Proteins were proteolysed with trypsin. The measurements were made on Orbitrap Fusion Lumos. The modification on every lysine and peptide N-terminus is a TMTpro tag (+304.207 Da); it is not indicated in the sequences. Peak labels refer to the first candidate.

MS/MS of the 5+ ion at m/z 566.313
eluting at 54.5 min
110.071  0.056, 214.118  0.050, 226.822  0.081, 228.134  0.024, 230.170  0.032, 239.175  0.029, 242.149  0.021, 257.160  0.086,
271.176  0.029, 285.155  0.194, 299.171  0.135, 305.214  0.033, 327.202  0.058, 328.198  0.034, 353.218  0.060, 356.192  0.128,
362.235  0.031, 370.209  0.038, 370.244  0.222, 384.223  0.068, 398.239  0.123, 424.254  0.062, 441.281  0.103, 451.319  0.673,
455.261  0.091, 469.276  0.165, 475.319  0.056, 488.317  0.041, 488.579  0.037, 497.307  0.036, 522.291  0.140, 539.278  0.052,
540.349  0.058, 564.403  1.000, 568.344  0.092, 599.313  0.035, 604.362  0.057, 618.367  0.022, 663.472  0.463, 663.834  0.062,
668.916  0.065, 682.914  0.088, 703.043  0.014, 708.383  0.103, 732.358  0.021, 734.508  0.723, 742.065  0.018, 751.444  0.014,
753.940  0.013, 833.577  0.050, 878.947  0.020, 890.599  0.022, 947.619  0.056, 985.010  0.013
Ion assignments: Imm-H at 110.071; intact tag at 305.214; b(1) at 362.235; y(1) at 451.319; b(2) at 475.319; y(9)³⁺ at 488.579; y(7)²⁺ at 599.313; b(3) at 604.362; y(8)²⁺ at 663.834; b(10)²⁺ at 682.914; y(15)³⁺ at 708.383; y(9)²⁺ at 732.358; y(16)³⁺ at 742.065; b(11)²⁺ at 751.444; y(12)²⁺ at 878.947
Peptide candidates:
1) GLETPLRPPVHEMDNETRK: 0.99
Modified residues: only the fixed ones
Monoisotopic mass: 2826.5307 Da
Intensity explained: 22%
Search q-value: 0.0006
Residues whose order the peaks leave open: P5-R7, P8-V10, M13-R18